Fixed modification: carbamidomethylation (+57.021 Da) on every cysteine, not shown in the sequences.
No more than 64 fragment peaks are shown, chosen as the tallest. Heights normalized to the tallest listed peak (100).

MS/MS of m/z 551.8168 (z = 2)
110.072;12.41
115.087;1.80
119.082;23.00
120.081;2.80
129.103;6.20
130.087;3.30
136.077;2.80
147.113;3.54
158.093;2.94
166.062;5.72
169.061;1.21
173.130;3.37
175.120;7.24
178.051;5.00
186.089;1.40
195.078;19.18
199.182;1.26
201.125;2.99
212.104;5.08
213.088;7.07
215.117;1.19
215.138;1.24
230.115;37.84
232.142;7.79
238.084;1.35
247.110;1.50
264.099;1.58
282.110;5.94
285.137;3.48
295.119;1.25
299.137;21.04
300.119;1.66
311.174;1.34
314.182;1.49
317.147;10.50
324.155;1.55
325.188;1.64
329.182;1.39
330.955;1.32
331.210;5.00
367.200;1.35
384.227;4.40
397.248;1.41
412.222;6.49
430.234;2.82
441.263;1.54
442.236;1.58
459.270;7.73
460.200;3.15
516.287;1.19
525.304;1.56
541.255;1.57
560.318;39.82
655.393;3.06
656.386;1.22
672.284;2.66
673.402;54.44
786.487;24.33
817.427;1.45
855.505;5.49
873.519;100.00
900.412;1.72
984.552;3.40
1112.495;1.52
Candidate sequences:
1. TQSILTQVGR: 0.99
Molecular formula: C46H83N15O16
Mass error: +4.4 ppm
Intensity explained: 73%
From protein: TBC1 domain family member 25 (TBC1D25, Q3MII6)
Position in protein: 166-175
Organism: Homo sapiens
Neutral mass: 1101.619 Da
Order not shown by the fragments: T1-Q2
Peaks accounted for:
110.072;12.41 = ?
115.087;1.80 = ?
119.082;23.00 = ?
120.081;2.80 = ?
129.103;6.20 = ?
130.087;3.30 = ?
136.077;2.80 = ?
147.113;3.54 = ?
158.093;2.94 = y1-NH3
166.062;5.72 = ?
169.061;1.21 = ?
173.130;3.37 = SI-CO internal
175.120;7.24 = y1
178.051;5.00 = ?
186.089;1.40 = ?
195.078;19.18 = ?
199.182;1.26 = ?
201.125;2.99 = SI internal
212.104;5.08 = b2-H2O
213.088;7.07 = b2-NH3
215.117;1.19 = y2-NH3
215.138;1.24 = LT internal
230.115;37.84 = b2
232.142;7.79 = y2
238.084;1.35 = ?
247.110;1.50 = ?
264.099;1.58 = ?
282.110;5.94 = ?
285.137;3.48 = ?
295.119;1.25 = ?
299.137;21.04 = b3-H2O
300.119;1.66 = b3-NH3
311.174;1.34 = QSI-H2O internal
314.182;1.49 = y3-NH3
317.147;10.50 = b3
324.155;1.55 = ?
325.188;1.64 = ?
329.182;1.39 = QSI internal
330.955;1.32 = ?
331.210;5.00 = y3
367.200;1.35 = ?
384.227;4.40 = ?
397.248;1.41 = ?
412.222;6.49 = b4-H2O
430.234;2.82 = b4
441.263;1.54 = ?
442.236;1.58 = ?
459.270;7.73 = y4
460.200;3.15 = ?
516.287;1.19 = ?
525.304;1.56 = b5-H2O
541.255;1.57 = ?
560.318;39.82 = y5
655.393;3.06 = y6-H2O
656.386;1.22 = ?
672.284;2.66 = ?
673.402;54.44 = y6
786.487;24.33 = y7
817.427;1.45 = ?
855.505;5.49 = y8-H2O
873.519;100.00 = y8
900.412;1.72 = ?
984.552;3.40 = y9-NH3
1112.495;1.52 = ?

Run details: Taxon: Homo sapiens. These are HCD spectra.